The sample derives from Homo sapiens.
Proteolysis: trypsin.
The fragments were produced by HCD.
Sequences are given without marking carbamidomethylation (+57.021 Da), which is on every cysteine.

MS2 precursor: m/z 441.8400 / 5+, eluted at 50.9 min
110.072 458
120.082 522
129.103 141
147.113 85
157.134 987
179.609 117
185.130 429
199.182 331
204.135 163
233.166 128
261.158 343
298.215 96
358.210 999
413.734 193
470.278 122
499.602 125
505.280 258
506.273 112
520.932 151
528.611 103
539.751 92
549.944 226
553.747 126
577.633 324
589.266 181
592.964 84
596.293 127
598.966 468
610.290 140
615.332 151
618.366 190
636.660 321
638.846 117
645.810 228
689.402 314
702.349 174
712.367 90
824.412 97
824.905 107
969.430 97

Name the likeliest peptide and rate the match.
LAIIFSHM[Oxidation]HAELHALFPGGK (very high, 99%)

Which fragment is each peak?
110.072	Imm-H
120.082	Imm-F
129.103	y1-H2O
147.113	y1
157.134	a2
179.609	y4 2+
185.130	b2
204.135	y2
261.158	y3
298.215	b3
358.210	y4
413.734	y8 2+
470.278	y9 2+
505.280	y5
520.932	y14 3+
549.944	y15 3+
598.966	y16 3+
618.366	y6
636.660	y17 3+
638.846	y12 2+
689.402	y7
712.367	y13 2+
824.412	y15 2+

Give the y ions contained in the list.
y1, y2, y3, y4, y5, y6, y7, y8, y9, y12, y13, y14, y15, y16 and y17.

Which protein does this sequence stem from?
E3 ubiquitin-protein ligase CBL-C (CBLC, Q9ULV8), residues 124 to 143.

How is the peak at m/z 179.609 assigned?
m/z 179.609 is labelled y4 2+, which refers to the last 4 residues (PGGK), charge 2+.

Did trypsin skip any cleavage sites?
Zero.